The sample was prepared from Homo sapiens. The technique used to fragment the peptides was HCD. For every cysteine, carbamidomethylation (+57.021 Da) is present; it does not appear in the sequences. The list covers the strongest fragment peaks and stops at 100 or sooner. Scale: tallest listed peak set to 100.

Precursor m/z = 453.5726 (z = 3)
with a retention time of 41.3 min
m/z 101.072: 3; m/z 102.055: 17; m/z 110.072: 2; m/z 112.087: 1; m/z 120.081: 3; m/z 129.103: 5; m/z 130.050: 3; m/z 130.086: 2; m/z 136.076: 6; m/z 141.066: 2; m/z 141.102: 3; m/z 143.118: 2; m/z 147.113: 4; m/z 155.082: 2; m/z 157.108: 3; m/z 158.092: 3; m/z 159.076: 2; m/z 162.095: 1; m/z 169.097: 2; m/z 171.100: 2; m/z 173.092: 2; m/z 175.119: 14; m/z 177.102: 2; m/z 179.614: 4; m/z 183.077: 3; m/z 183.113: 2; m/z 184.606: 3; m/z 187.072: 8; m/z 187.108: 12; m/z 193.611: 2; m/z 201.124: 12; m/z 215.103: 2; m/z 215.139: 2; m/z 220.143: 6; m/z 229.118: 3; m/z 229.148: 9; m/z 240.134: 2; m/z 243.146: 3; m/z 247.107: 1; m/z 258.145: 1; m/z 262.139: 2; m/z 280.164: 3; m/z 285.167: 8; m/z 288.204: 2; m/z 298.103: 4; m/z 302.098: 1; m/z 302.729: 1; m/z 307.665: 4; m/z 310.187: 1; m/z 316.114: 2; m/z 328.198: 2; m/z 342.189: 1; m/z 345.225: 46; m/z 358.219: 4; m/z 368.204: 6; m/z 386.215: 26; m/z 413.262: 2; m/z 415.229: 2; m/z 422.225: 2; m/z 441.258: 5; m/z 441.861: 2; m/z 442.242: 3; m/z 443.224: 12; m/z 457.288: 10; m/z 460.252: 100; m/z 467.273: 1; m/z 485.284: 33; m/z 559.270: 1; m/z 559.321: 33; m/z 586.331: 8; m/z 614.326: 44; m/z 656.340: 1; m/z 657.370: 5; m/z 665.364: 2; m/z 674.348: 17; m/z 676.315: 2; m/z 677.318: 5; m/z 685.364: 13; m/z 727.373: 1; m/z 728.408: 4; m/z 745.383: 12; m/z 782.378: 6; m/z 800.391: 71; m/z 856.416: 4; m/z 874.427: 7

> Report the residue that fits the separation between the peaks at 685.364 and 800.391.
The spacing comes out at 115.027. That corresponds to aspartate (D), residue mass 115.027.

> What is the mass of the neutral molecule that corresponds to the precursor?
In daltons, 1357.696, from (m/z − 1.00728) × 3.

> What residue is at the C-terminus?
Residue: arginine (R).

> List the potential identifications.
RQTVEADVN(deam)GLR (99%)

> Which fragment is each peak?
immonium Q at 101.07; immonium E at 102.06; immonium R-NH3 at 112.09; y1-H2O at 157.11; y1-NH3 at 158.09; int. AD-CO at 159.08; y1 at 175.12; int. TV-H2O at 183.11; b3-H2O++ at 184.61; int. AD at 187.07; int. DV-CO at 187.11; b3++ at 193.61; int. TV at 201.12; int. DV at 215.10; int. VE at 229.12; b4++ at 243.15; y5++ at 280.16; b2 at 285.17; y2 at 288.20; int. EAD-H2O at 298.10; b5++ at 307.67; int. EAD at 316.11; y3-NH3 at 328.20; y3 at 345.23; a3 at 358.22; b3-H2O at 368.20; b3 at 386.22; y4-H2O at 442.24; y4-NH3 at 443.22; a4 at 457.29; y4 at 460.25; b4-H2O at 467.27; b4 at 485.28; y5 at 559.32; a5 at 586.33; b5 at 614.33; y6-H2O at 656.34; a6 at 657.37; y6 at 674.35; b6 at 685.36; y7-H2O at 727.37; y7 at 745.38; b7-H2O at 782.38; b7 at 800.39; y8-H2O at 856.42; y8 at 874.43

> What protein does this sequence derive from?
Keratin, type I cytoskeletal 16 (KRT16, P08779), residues 213 to 224.

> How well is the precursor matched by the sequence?
The calculated value is m/z 453.5723, and the resulting error is +0.7 ppm.